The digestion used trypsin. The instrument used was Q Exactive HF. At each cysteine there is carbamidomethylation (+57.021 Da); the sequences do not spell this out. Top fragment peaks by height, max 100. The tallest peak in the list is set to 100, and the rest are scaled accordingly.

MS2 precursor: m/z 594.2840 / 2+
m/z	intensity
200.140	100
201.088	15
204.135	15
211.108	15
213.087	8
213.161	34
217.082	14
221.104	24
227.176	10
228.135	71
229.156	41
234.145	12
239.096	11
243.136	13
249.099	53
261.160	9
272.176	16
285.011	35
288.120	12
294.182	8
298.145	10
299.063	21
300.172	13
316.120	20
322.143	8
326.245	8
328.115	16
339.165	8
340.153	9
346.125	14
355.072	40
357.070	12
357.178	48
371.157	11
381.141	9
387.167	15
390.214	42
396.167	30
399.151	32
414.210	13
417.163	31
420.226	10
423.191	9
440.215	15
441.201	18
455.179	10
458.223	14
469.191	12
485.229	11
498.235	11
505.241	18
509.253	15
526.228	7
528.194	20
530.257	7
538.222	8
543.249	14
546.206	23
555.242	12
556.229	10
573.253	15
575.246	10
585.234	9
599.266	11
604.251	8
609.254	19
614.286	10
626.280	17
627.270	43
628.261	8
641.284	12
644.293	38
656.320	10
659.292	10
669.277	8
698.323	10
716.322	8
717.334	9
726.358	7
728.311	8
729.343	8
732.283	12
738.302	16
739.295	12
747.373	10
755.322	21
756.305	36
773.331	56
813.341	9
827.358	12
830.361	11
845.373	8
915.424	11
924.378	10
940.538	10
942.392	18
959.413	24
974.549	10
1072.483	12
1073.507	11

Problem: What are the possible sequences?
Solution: NLETDAEWLP
Probability correct: 99%
Lower-ranked matches: none in contention

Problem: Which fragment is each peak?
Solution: 200.140 = a2, 228.135 = b2, 773.331 = b7, 357.178 = b3, 627.270 = b6-NH3, 229.156 = y2, 644.293 = b6, 756.305 = b7-NH3, 417.163 = internal ETDA, 959.413 = b8, 755.322 = b7-H2O, 942.392 = b8-NH3, 441.201 = b4-NH3, 626.280 = b6-H2O, 328.115 = internal ETD-H2O, 573.253 = b5, 211.108 = b2-NH3, 440.215 = b4-H2O, 387.167 = internal AEW, 346.125 = internal ETD, 458.223 = b4, 288.120 = internal TDA, 1072.483 = b9, 555.242 = b5-H2O, 1073.507 = y9, 556.229 = b5-NH3, 340.153 = b3-NH3, 339.165 = b3-H2O

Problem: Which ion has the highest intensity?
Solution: The ion a2 accounts for m/z 200.140: the first 2 residues (NL), charge 1+, minus CO.

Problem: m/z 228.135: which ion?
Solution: m/z: 228.135 | Ion: b2 | Description: the first 2 residues (NL), charge 1+